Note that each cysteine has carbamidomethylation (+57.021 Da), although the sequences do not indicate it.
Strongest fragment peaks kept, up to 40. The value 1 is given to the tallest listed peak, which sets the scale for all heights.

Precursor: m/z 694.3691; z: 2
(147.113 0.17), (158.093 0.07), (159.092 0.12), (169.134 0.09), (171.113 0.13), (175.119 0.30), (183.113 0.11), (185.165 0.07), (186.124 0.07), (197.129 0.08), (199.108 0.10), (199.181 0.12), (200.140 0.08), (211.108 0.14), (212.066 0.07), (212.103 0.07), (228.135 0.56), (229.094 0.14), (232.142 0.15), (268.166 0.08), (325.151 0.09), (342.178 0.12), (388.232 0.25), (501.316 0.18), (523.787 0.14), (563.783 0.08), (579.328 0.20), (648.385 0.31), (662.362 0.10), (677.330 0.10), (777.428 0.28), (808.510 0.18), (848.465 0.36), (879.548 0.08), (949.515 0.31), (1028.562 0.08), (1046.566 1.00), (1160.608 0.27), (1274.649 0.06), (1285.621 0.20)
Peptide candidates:
1) INNPTAEFLGVGR - very strong, 99%
PTMs: none
Chemical formula: C61H98N18O19
Calculated monoisotopic mass: 1386.7256 Da
Backbone bonds with an ion: 11 of 12
From protein: gamma-glutamylcyclotransferase (A0A8R2LUS9)
Protein positions: 577-589
Order not shown by the fragments: G10-V11
Explained peaks:
(147.113 0.17) n/a, (158.093 0.07) y1-17, (159.092 0.12) n/a, (169.134 0.09) n/a, (171.113 0.13) int. LG, (175.119 0.30) y1, (183.113 0.11) n/a, (185.165 0.07) n/a, (186.124 0.07) n/a, (197.129 0.08) n/a, (199.108 0.10) int. PT, (199.181 0.12) n/a, (200.140 0.08) a2, (211.108 0.14) b2-17, (212.066 0.07) n/a, (212.103 0.07) int. NP, (228.135 0.56) b2, (229.094 0.14) int. NN, (232.142 0.15) y2, (268.166 0.08) n/a, (325.151 0.09) b3-17, (342.178 0.12) b3, (388.232 0.25) y4, (501.316 0.18) y5, (523.787 0.14) y10^2, (563.783 0.08) n/a, (579.328 0.20) n/a, (648.385 0.31) y6, (662.362 0.10) n/a, (677.330 0.10) n/a, (777.428 0.28) y7, (808.510 0.18) n/a, (848.465 0.36) y8, (879.548 0.08) n/a, (949.515 0.31) y9, (1028.562 0.08) y10-18, (1046.566 1.00) y10, (1160.608 0.27) y11, (1274.649 0.06) y12, (1285.621 0.20) n/a

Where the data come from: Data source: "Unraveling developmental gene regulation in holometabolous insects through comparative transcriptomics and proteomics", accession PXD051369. The biological material was derived from Bombyx mori. Sample conditions: material: whole animal; time: pupa, day 3 post-pupation; stage: pupa. The proteins were cleaved with trypsin. Fragmentation by HCD; spectra measured on Orbitrap Exploris 480.